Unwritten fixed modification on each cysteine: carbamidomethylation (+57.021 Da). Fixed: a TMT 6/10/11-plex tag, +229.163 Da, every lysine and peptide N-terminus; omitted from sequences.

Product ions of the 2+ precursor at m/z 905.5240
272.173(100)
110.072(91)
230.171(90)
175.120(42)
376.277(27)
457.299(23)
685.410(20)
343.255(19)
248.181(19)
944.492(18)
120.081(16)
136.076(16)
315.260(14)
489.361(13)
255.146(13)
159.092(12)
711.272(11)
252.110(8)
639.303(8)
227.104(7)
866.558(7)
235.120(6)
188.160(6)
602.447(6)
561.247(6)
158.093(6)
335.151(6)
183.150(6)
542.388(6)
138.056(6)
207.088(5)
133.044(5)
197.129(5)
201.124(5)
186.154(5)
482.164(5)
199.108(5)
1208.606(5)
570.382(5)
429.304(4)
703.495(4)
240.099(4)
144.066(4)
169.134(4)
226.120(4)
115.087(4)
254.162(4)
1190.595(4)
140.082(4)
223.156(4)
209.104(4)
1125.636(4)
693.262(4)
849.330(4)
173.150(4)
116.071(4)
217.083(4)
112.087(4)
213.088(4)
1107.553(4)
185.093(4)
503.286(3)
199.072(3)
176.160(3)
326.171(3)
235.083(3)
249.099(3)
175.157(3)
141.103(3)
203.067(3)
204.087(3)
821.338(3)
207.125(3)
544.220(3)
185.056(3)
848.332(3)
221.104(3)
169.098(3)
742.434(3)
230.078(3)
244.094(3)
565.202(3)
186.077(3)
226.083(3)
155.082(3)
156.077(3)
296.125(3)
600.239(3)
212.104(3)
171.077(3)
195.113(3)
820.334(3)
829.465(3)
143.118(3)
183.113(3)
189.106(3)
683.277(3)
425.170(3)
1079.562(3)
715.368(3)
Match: LNLDGSN[Deamidated]YTLLK (99%)
Mods: deamidation on N7
Calculated mass: 1809.0290 Da
Precursor mass error: +2.5 ppm
Share of listed intensity explained: 34%
Cleavages seen: 11 of 11
From protein: Prolow-density lipoprotein receptor-related protein 1 (Lrp1, Q91ZX7)
Precursor neutral mass: 1809.033 Da
Order not shown by the fragments: none
What each peak is: 376.28 y1, 489.36 y2, 602.45 y3, 703.50 y4, 866.56 y5, 1125.64 y8, 343.26 b1, 457.30 b2, 570.38 b3, 685.41 b4, 742.43 b5, 829.47 b6, 944.49 b7, 1107.55 b8, 1208.61 b9, 1190.60 b9-H2O, 315.26 a1, 429.30 a2, 542.39 a3, 1079.56 a8, 136.08 imm Y, 230.17 tag ion

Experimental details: Sample from Mus musculus. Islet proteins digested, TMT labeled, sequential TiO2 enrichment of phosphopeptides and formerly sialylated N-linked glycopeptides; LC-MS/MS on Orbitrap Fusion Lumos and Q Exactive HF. The sample: strain: C57BL/6J; material: pancreatic islets.